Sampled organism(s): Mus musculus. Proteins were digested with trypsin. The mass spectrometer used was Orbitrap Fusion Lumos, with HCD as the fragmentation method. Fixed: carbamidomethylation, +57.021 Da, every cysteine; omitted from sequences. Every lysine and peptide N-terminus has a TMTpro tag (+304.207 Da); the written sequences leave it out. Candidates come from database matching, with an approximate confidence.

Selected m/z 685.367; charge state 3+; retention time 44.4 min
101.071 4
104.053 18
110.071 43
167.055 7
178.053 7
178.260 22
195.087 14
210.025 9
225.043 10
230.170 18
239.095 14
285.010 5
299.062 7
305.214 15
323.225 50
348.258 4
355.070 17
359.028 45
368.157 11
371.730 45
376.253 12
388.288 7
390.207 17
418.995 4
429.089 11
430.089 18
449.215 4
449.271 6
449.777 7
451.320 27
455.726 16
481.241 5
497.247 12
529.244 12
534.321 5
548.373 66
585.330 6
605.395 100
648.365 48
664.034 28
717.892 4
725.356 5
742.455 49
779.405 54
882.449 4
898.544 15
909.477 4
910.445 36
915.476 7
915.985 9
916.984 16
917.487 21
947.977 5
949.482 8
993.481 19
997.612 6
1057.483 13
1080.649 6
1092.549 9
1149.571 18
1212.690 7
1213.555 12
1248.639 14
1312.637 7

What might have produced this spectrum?
AGTNMMM[Oxidation]VGVHGPK
Conf.: 99%
Also possible: -

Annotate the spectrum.
mz,ion
104.05,imm. M
110.07,imm. H
195.09,internal HG
305.21,tag ion
348.26,a1
371.73,y4++
376.25,b1
449.78,y6++
451.32,y1
534.32,b3
548.37,y2
605.40,y3
648.37,b4
664.03,precursor-CH4SO+++
725.36,b11++
742.46,y4
779.41,b5
882.45,a6
898.54,y6
910.45,b6
993.48,b7-CH4SO
997.61,y7
1057.48,b7
1080.65,y8-CH4SO
1092.55,b8-CH4SO
1149.57,b9-CH4SO
1248.64,b10-CH4SO
1312.64,b10